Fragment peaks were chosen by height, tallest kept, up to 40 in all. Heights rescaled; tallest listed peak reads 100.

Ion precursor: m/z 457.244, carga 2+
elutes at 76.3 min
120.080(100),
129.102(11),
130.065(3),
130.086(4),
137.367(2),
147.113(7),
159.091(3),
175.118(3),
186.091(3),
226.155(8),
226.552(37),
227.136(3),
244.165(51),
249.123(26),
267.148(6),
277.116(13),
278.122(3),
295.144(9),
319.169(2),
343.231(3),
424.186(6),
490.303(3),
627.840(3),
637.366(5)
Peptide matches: {"FEFFVPK": "very strong, 99%"}
Formula: C48H64N8O10
Calculated monoisotopic mass: 912.4745 Da
Explained intensity: 81%
Bonds covered: 5 of 6
Protein match: Spermidine/putrescine ABC transporter substrate-binding protein (CBS1_06005, A0AAE5XCF3)
Residues: 234-240
Taxon: Fervidobacterium changbaicum
Measured neutral mass: 912.473 Da
Cleavage: one end was not made by the enzyme
Ions assigned: imm F (120.080), y1-H2O+ (129.102), y1-NH3+ (130.086), y1+ (147.113), y2-H2O+ (226.155), y2-NH3+ (227.136), y2+ (244.165), a2+ (249.123), FF-CO internal (267.148), b2+ (277.116), FF internal (295.144), y3+ (343.231), b3+ (424.186), y4+ (490.303), y5+ (637.366)

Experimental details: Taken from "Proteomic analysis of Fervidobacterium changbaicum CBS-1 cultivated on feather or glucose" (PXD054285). Sampled organism(s): Fervidobacterium changbaicum. Experimental condition: strain: CBS-1; genome: CP026721. For digestion, trypsin was used. What were the spectra measured on? Orbitrap Exploris 480.